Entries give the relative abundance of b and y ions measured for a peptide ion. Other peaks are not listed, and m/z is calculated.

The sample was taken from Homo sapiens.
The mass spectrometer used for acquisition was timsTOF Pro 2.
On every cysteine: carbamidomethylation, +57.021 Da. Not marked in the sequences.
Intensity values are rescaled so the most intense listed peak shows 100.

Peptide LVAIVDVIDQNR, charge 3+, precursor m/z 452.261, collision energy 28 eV
397.2809	25	b4+
417.2205	52	y3+
496.3493	25	b5+
532.2474	100	y4+
611.3763	21	b6+
645.3315	52	y5+
859.4268	48	y7+
958.4952	25	y8+

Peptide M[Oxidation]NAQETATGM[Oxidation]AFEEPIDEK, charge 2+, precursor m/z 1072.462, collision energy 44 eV
262.0856	48	b2+
333.1227	55	b3+
391.1823	50	y3+
590.2239	36	b5+
601.3192	100	y5+
691.2715	77	b6+
730.3618	68	y6+
762.3087	46	b7+
859.4044	33	y7+
1006.4728	41	y8+
1067.4132	37	b10+
1077.5099	43	y9+
1138.4503	33	b11+
1281.5668	28	y11+
1285.5188	30	b12+
1382.6144	32	y12+
1453.6515	52	y13+

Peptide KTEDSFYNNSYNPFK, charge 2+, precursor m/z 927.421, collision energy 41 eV
391.2340	96	y3+
474.2195	100	b4+
505.2769	88	y4+
668.3402	50	y5+
755.3723	78	y6+
871.3832	24	b7+
983.4581	13	y8+
985.4261	75	b8+
1146.5215	56	y9+
1463.6074	52	b12+

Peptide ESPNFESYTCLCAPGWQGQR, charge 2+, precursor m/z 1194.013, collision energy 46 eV
360.1990	100	y3+
488.2576	61	y4+
575.2460	92	b5+
828.4111	63	y7+
899.4482	32	y8+
1059.4789	61	y9+
1172.5630	39	y10+
1332.5936	37	y11+

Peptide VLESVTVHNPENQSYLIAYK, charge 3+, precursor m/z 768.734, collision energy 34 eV
342.2024	67	b3+
381.2133	42	y3+
429.2344	54	b4+
429.2420	57	y7++
490.2640	85	b9++
493.2713	60	y8++
494.2973	56	y4+
528.3028	19	b5+
550.2928	70	y9++
603.3117	33	b11++
607.3813	64	y5+
629.3505	62	b6+
663.3405	60	y11++
724.3624	65	b13++
728.4189	60	b7+
770.4447	63	y6+
788.8914	27	y13++
838.4255	46	y14++
849.4101	39	b15++
857.4767	37	y7+
888.9494	58	y15++
938.4836	48	y16++
979.5208	64	b9+
981.9996	93	y17++
985.5353	52	y8+
1046.5209	100	y18++
1099.5782	31	y9+
1103.0630	79	y19++
1325.6736	28	y11+
1576.7754	40	y13+

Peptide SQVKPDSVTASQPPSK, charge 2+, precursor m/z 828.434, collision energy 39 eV
216.0979	94	b2+
331.1976	100	y3+
428.2504	66	y4+
655.3409	65	b6+
1001.5262	60	y10+

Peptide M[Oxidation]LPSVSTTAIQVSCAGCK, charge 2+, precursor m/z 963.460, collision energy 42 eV
631.3120	47	b6+
682.2647	100	y6+
904.4445	73	b9+
909.3917	61	y8+
1022.4758	68	y9+
1295.6083	38	y12+
1382.6403	54	y13+

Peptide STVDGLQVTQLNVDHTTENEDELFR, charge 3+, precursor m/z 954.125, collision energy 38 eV
403.1823	52	b4+
460.2038	46	b5+
573.2878	67	b6+
695.8153	39	y11++
701.3464	55	b7+
800.4149	100	b8+
808.3835	46	y6+
969.9738	20	b18++
980.4557	27	y16++
1030.9796	59	y17++
1080.5138	38	y18++
1144.5431	51	y19++
1201.0851	38	y20++
1287.1094	45	y22++
1390.6233	36	y11+
1505.6503	26	y12+

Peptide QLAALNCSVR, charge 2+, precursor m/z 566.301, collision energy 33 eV
242.1499	44	b2+
313.1870	36	b3+
384.2242	19	b4+
521.2501	100	y4+
635.2930	88	y5+
748.3770	49	y6+
771.3818	18	b7+
819.4141	45	y7+
890.4512	95	y8+
957.4822	7	b9+
1003.5353	21	y9+

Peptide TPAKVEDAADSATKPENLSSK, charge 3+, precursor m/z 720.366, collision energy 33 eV
321.1768	51	y3+
398.2398	54	b4+
434.2609	58	y4+
442.2296	87	b9++
451.7507	87	y8++
497.3082	61	b5+
499.7431	69	b10++
502.2746	74	y9++
543.2591	50	b11++
548.3038	51	y5+
581.3091	94	y11++
626.3508	38	b6+
629.3015	64	b13++
674.3412	47	y13++
677.3464	60	y6+
693.3490	61	b14++
709.8597	77	y14++
774.3992	69	y7+
812.4149	62	b8+
831.8945	52	y16++
881.4287	28	y17++
883.4520	5	b9+
902.4942	62	y8+
945.4762	62	y18++
963.4762	91	b19++
998.4789	30	b10+
1003.5419	40	y9+
1006.9922	100	b20++
1085.5110	33	b11+
1156.5481	38	b12+
1276.6379	33	y12+
1482.7434	32	b15+

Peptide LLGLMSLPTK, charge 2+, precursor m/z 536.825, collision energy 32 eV
227.1754	10	b2+
248.1605	21	y2+
284.1969	19	b3+
345.2133	47	y3+
397.2809	7	b4+
458.2973	13	y4+
528.3214	14	b5+
545.3293	21	y5+
615.3535	5	b6+
676.3698	47	y6+
789.4539	17	y7+
846.4753	100	y8+
959.5594	22	y9+